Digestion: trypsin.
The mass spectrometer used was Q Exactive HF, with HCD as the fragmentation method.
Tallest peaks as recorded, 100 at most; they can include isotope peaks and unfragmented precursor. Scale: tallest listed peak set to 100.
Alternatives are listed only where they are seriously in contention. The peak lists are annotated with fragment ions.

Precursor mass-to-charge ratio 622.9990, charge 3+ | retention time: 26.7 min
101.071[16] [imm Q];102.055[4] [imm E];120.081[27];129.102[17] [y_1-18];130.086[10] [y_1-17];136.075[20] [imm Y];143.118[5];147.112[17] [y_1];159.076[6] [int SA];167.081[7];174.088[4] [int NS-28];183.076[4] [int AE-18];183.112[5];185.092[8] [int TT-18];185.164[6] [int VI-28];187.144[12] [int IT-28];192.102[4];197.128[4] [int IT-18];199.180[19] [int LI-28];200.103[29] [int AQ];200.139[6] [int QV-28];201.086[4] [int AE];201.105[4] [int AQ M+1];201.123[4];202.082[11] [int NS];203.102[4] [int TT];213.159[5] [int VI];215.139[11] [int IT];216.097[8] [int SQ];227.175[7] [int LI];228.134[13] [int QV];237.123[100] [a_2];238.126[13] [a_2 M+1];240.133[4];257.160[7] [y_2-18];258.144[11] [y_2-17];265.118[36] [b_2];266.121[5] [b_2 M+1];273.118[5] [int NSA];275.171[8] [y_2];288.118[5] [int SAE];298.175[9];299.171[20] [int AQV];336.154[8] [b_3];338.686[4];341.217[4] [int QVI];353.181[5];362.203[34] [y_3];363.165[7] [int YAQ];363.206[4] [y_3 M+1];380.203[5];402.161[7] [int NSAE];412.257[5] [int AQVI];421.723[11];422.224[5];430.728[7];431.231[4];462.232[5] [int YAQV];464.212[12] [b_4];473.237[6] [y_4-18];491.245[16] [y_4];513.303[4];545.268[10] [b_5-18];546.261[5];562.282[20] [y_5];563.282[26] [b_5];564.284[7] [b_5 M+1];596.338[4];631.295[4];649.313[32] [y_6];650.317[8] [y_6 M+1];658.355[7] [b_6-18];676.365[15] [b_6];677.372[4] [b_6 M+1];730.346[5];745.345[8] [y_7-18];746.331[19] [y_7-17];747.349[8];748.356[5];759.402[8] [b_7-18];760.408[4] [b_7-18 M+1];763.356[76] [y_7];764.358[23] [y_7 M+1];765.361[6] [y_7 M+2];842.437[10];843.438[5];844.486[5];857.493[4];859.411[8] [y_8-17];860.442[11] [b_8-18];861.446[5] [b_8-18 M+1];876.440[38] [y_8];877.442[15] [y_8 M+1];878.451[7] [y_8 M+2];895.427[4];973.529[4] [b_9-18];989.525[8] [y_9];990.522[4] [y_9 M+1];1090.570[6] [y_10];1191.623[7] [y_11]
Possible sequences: {"TYAQVITTLINSAESQK": 0.99}
PTMs: none
Precursor error: +0.9 ppm
Observed mass: 1865.975 Da